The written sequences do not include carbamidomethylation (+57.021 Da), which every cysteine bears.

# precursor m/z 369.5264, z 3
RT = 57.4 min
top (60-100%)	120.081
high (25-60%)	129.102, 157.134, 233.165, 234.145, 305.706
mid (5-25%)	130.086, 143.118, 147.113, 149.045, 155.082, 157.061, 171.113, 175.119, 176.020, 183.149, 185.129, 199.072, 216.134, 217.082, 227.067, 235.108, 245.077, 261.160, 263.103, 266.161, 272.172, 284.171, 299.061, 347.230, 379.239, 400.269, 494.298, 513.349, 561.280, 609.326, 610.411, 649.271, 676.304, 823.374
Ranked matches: {"VALFDNYHK": 0.99}
Modified residues: none
Chemical formula: C52H75N13O14
Mass error: +1.6 ppm
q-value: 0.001
Neutral mass: 1105.557 Da
Termini: one end was not made by the enzyme
Order not fixed by the main ion series: V1-A2, N6-Y7
Interpreted peaks: 120.081 immonium F, 129.102 y1-H2O, 130.086 y1-NH3, 143.118 a2, 147.113 y1, 171.113 b2, 266.161 y2-H2O, 284.171 y2, 561.280 y4, 676.304 y5, 823.374 y6

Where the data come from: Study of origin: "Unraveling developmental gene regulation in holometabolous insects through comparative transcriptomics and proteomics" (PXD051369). Organism of origin: Bombyx mori. Experimental condition: material: whole animal; time: egg, freshly laid (white); stage: egg. Enzyme: trypsin. Acquired on Orbitrap Exploris 480 with HCD.